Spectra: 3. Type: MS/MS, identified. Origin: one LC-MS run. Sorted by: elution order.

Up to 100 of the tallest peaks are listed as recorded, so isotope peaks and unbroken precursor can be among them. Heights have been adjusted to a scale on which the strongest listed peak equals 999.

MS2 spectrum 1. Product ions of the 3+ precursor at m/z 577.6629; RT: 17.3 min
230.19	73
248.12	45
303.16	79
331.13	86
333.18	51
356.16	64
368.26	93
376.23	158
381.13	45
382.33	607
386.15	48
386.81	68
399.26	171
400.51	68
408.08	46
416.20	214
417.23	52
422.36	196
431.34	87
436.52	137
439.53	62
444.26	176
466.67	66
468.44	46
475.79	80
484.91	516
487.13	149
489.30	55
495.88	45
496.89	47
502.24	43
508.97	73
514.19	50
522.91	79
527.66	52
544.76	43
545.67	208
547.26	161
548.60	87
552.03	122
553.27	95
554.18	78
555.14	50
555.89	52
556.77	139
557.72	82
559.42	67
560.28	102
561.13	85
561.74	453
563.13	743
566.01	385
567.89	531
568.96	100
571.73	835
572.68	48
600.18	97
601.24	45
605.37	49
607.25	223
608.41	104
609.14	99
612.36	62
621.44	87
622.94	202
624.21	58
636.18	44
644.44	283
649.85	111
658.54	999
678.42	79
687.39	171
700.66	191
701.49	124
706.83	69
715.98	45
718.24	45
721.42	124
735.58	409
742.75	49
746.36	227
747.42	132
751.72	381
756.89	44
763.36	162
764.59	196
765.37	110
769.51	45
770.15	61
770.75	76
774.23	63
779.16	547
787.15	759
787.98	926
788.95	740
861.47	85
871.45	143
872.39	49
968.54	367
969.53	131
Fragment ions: 658.54 b10 2+, 571.73 p-H2O 3+, 563.13 y11 2+, 382.33 b4 2+, 779.16 b13 2+, 484.91 y10 2+, 735.58 b12 2+, 968.54 y10, 644.44 y12 2+, 746.36 b4-NH3, 607.25 b3, 416.20 y4, 622.94 b9 2+, 444.26 b2, 687.39 y7, 399.26 y4-NH3, 763.36 b4, 487.13 y5, 871.45 y9, 436.52 y9 2+, 747.42 b4-NH3 isotope, 969.53 y10 isotope, 608.41 b3 isotope, 600.18 y6, 331.13 b1, 303.16 a1, 522.91 b7 2+, 417.23 y4 isotope, 872.39 y9 isotope, 601.24 y6 isotope
Likeliest peptide: [TMT6plex]-TLYRPPSSLAPGSR
Match confidence: almost certain, 99%
Other candidates: none

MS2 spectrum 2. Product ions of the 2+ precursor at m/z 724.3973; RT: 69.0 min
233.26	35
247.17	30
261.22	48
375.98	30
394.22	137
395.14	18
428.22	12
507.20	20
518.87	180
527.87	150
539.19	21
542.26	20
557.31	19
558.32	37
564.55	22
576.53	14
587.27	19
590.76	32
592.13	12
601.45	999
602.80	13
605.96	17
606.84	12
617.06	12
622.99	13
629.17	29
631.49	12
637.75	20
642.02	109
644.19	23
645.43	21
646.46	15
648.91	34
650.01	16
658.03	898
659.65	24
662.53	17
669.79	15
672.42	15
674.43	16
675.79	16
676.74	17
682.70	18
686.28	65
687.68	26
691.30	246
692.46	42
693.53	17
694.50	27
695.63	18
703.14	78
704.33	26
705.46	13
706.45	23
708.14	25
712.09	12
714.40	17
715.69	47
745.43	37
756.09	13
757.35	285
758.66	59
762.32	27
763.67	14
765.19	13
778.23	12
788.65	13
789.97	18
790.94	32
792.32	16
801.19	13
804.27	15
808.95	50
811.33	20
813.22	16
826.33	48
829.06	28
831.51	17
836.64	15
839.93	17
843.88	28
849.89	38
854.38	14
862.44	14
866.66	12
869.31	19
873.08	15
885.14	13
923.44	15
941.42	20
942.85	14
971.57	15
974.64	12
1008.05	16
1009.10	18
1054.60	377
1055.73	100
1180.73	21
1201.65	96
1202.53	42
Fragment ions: 1054.60 b8, 757.35 b5, 691.30 y6, 394.22 y3, 1055.73 b8 isotope, 1201.65 b9, 686.28 b4, 692.46 y6 isotope, 1202.53 b9 isotope, 247.17 y2, 762.32 y7, 395.14 y3 isotope
Likeliest peptide: [TMT6plex]-VVEEAPSIFLD
Match confidence: almost certain, 99%
Other candidates: none

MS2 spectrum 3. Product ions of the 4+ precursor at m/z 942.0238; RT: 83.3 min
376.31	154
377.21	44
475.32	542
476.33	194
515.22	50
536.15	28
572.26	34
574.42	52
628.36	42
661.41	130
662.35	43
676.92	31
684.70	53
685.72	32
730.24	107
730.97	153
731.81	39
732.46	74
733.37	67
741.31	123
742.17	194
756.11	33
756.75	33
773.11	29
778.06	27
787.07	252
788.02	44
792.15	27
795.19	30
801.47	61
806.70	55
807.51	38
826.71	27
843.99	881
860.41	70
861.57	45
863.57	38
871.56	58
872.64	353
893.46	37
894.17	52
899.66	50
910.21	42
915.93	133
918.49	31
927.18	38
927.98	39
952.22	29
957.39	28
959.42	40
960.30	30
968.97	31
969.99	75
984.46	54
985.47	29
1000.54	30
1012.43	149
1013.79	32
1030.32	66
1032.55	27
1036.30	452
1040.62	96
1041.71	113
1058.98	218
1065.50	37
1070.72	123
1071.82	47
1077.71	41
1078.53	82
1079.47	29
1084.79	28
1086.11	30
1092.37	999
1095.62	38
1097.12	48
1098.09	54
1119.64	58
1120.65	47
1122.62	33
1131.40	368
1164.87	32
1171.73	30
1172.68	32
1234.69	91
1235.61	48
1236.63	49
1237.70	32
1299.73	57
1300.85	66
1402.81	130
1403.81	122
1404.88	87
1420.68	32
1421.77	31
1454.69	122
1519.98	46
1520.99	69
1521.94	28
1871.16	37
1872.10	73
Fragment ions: 475.32 y2, 787.07 b12 2+, 476.33 y2 isotope, 376.31 y1, 1012.43 y16 2+, 661.41 y4, 1070.72 b8, 1040.62 y17 2+, 732.46 y5, 1299.73 b10, 574.42 y3, 515.22 b3, 1097.12 y18 2+, 1071.82 b8 isotope, 377.21 y1 isotope, 662.35 y4 isotope, 628.36 b4, 1077.71 b17 2+, 1871.16 b15, 1171.73 b9
Likeliest peptide: [TMT6plex]-TLALQSNITQC[Carbamidomethyl]LLGQPWPLNEAQVQASVVK[TMT6plex]
Match confidence: almost certain, 99%
Other candidates: none

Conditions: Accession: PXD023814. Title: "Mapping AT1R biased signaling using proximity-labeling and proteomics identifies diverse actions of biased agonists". The sample comes from Homo sapiens. Experimental condition: material: cells (streptavidin-enriched proximity-labeled proteins); genotype: doxycycline-inducible AT1R-APEX overexpression; extract: biotin-streptavidin enrichment; method: TMT multiplexed labeling, Orbitrap. Enzymatic digestion was performed using trypsin. Fragmentation by CID. Fragment m/z values are accurate only to about 0.5.